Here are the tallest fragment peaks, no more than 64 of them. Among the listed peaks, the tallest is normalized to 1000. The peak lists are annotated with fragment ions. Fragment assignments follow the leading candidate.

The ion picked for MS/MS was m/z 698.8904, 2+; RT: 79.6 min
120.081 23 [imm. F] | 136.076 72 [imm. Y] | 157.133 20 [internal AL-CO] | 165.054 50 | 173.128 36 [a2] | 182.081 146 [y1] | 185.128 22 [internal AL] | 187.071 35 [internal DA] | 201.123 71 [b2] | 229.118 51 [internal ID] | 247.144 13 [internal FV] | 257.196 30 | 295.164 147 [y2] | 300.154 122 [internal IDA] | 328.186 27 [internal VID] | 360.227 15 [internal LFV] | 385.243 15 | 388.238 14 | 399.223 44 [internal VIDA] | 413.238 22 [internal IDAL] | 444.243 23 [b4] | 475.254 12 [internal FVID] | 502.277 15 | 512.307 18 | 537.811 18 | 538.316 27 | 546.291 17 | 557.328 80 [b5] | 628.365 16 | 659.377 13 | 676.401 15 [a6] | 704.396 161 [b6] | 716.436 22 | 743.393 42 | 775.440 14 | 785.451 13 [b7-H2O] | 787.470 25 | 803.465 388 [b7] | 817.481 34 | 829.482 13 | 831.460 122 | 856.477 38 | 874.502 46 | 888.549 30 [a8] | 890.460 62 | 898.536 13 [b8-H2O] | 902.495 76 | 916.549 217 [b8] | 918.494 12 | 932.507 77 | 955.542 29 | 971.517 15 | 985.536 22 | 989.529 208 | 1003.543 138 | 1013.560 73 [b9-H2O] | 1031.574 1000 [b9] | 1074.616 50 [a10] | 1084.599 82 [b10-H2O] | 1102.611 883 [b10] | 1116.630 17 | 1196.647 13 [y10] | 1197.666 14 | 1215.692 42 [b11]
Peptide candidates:
#1 VTDKLFVIDALY: 99%
Chemical formula: C67H105N13O19 | Error: +0.9 ppm | Source protein: Complex I assembly factor TMEM126B, mitochondrial (TMEM126B, Q8IUX1) | Measured neutral mass: 1395.766 Da | Residues whose order the peaks leave open: V1-T2, D3-K4

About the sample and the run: Sample from Homo sapiens. Sample conditions: strain: C8166; material: T cell line cells; treatment: uninfected; extract: HLA class I-bound peptides (W6/32 immunoprecipitation). No digest: the peptides were measured without adding a protease. Spectrometer: Orbitrap Fusion Lumos.